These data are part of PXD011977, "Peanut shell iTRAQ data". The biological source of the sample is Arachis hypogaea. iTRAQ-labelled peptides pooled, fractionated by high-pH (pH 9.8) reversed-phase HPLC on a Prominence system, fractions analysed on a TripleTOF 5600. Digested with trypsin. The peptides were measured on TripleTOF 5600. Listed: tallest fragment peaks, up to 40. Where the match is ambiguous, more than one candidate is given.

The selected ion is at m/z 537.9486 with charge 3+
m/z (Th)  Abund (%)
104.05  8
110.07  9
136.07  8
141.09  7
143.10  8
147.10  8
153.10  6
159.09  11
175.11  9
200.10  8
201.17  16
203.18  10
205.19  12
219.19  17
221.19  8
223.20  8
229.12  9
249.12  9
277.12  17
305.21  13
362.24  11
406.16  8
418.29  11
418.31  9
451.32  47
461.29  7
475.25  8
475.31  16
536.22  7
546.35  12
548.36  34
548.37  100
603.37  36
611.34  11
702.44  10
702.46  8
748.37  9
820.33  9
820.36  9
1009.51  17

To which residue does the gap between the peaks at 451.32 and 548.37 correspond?
The match is proline (P): gap 97.05, residue mass 97.05.

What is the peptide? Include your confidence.
* FEEDLDAMLPK(+304.21) [0.99]

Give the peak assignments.
y1+ 451.32 | y2+ 548.37 | b2+ 277.12 | b3+ 406.16 | b7+ 820.33

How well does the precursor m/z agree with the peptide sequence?
Calculated m/z: 537.9462; error: +4.4 ppm.

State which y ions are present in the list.
y1 and y2.

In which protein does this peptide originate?
Formate dehydrogenase, mitochondrial (Ahy_A05g022553, A0A444Z225), residues 242 to 252.

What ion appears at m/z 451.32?
The ion y1+ accounts for m/z 451.32: the last residue (K), charge 1+.